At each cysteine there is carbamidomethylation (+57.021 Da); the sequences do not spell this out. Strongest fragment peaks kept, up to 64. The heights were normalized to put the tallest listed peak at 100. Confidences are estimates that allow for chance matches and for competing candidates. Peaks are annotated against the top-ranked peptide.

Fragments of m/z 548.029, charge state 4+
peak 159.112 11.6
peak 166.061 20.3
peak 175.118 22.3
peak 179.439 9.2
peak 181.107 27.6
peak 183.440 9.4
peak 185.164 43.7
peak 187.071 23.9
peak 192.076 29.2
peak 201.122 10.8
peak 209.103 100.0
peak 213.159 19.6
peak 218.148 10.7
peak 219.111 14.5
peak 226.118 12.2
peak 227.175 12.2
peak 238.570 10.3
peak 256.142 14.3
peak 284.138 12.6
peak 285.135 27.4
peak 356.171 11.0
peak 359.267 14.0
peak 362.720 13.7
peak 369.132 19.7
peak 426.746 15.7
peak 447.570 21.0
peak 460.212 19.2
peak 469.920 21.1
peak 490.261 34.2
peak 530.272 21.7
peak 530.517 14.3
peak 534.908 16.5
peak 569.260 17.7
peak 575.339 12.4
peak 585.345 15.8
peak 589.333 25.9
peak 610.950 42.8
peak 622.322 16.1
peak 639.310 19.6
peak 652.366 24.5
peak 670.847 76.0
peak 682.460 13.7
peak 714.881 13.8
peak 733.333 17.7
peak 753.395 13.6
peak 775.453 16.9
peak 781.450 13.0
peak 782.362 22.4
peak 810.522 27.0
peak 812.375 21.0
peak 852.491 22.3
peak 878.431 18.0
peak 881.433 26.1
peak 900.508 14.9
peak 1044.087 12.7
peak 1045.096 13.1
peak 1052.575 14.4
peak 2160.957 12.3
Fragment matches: 359.267 y3 +IVK | 362.720 y6^2+ +HID | 781.450 y7 +G | 852.491 y8 +A | 426.746 y8^2+ | 1052.575 y10 +AE | 469.920 y13^3+ +HFA | 530.272 y20^4+ | 209.103 b2 +AH | 369.132 b3 +C | 782.362 b8 | 460.212 b9^2+ +H | 356.171 b10^3+ +F | 569.260 b11^2+ +A | 733.333 b15^2+ | 534.908 b16^3+ +H | 610.950 b18^3+ +ID | 181.107 a2 | 530.517 y20^4+ M+1
Top candidate: AHCGATALHFAAEAGHIDIVK
Match probability: 99%
PTMs: only the fixed ones | Formula: C96H149N29O28S | Theoretical neutral mass: 2188.0848 Da | Backbone bonds with an ion: 12 of 20

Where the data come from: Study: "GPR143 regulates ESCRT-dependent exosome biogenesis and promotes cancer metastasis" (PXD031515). Species of origin: Homo sapiens. The experiment used Q Exactive as its mass spectrometer.